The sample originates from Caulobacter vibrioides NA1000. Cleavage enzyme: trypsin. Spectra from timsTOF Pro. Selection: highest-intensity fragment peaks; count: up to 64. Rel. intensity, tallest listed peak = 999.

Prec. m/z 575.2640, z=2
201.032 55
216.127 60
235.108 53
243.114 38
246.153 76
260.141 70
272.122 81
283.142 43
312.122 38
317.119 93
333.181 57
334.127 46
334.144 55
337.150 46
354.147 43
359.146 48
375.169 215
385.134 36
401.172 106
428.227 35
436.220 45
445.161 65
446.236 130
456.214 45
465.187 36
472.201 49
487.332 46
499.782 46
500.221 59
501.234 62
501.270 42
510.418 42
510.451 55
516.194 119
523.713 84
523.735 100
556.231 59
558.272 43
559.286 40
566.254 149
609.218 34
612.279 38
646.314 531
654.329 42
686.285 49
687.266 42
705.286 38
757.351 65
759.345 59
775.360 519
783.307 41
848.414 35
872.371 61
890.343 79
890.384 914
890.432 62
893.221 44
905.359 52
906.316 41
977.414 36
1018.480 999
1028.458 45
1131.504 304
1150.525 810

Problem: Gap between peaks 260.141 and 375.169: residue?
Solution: A residue mass of 115.027, that of aspartate (D), matches the observed gap of 115.028.

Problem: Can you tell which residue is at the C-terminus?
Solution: The residue is arginine (R).

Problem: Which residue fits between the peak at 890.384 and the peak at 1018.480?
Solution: That is a gap of 128.096, so it matches lysine (K) (residue mass 128.095).

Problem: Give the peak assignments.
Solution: 243.114 -> b2-NH3, 246.153 -> y2, 260.141 -> b2, 272.122 -> internal-AEA, 375.169 -> b3, 428.227 -> y4-H2O, 446.236 -> y4, 501.234 -> y9-NH3^2, 566.254 -> prec-H2O^2, 646.314 -> y6, 686.285 -> b6-H2O, 687.266 -> b6-NH3, 757.351 -> y7-H2O, 775.360 -> y7, 872.371 -> y8-H2O, 890.384 -> y8, 1018.480 -> y9

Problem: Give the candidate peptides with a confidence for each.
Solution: {"MKDEAEAQ[Deamidated]AR": "98%"}

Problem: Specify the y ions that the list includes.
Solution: y2, y4, y6, y7, y8 and y9.